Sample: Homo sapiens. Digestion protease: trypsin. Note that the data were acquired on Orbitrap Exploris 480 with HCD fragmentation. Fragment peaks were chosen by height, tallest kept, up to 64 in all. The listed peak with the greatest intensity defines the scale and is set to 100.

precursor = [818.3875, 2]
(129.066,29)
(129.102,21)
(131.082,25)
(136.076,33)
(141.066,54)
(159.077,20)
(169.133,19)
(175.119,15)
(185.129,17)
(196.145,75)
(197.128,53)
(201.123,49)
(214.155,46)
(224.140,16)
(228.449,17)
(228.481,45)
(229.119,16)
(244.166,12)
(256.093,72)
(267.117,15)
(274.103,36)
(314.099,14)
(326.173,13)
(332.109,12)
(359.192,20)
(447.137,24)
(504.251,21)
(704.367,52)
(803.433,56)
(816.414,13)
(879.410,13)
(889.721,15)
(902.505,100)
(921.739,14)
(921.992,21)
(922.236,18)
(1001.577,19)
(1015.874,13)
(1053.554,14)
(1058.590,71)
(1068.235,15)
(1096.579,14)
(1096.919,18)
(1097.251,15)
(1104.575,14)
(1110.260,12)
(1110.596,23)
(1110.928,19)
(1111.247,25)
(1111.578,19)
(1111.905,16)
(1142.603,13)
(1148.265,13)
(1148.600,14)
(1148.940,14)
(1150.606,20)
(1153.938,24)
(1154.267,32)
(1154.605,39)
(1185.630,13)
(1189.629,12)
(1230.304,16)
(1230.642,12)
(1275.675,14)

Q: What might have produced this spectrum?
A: DSEDMGVVVSLGTGNR
Est. probability: 0.99

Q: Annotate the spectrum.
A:
mz,ion
175.119,y1
504.251,y5
704.367,y7
803.433,y8
902.505,y9
1001.577,y10
1058.590,y11
1189.629,y12
332.109,b3
447.137,b4
314.099,b3-H2O
359.192,internal SLGT

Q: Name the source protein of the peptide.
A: Double-stranded RNA-specific adenosine deaminase (ADAR, P55265), residues 877 to 892.